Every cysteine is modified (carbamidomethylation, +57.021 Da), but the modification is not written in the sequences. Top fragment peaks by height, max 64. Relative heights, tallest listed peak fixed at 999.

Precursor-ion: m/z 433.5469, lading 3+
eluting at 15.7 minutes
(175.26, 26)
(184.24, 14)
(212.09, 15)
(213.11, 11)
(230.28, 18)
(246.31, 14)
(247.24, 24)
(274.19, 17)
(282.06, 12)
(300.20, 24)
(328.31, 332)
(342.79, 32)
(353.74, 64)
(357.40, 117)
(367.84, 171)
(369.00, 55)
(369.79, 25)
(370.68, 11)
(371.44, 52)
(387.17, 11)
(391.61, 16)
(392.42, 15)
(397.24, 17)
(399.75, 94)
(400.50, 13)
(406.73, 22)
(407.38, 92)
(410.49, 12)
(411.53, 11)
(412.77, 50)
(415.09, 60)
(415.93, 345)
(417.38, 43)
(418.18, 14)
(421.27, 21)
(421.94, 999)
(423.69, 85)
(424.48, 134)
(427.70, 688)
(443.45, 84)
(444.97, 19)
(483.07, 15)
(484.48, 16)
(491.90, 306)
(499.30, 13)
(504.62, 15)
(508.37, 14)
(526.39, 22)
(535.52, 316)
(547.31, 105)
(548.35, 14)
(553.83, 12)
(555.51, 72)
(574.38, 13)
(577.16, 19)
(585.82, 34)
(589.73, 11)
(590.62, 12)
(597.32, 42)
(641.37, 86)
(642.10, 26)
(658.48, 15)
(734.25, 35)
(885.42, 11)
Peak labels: y1 +R 175.26; y4 +ICV 547.31; y5++ +H 342.79; y6++ +G 371.44; y7++ +G 399.75; y8++ +S 443.45; y9++ +P 491.90; y9+++ 328.31; y10++ +S 535.52; y10+++ 357.40; y11++ +T 585.82; y10-H2O++ 526.39; b3-NH3 300.20; b7-H2O 597.32; b8-H2O 734.25; b8-H2O++ 367.84; b9-H2O++ 424.48; prec-H2O+++ 427.70; y4 isotope 548.35
Putative peptide: QTSPSGGHICVR - 99%
Modified residues: only the fixed ones
Formula: C52H87N19O18S
Monoisotopic mass: 1297.6197 Da
Precursor error: -0.7 ppm
Explained intensity: 51%
Bond coverage: 9 of 11
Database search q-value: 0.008
Protein match: WSC domain-containing protein like (HYQ45_015285, A0A8I2Z8U6)
Location: 135-146
Species: Verticillium longisporum

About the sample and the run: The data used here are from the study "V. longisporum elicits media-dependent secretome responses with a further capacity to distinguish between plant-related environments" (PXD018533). Sample: Verticillium longisporum. Experimental condition: strain: Vl43; material: culture supernatant (exoproteome); medium: simulated xylem medium; time: 4 days in test medium after 4 days pre-culture. enzyme=trypsin. Acquisition details: instrument LTQ Orbitrap Velos, fragmentation CID. Expect fragment mass errors of up to 0.5 m/z.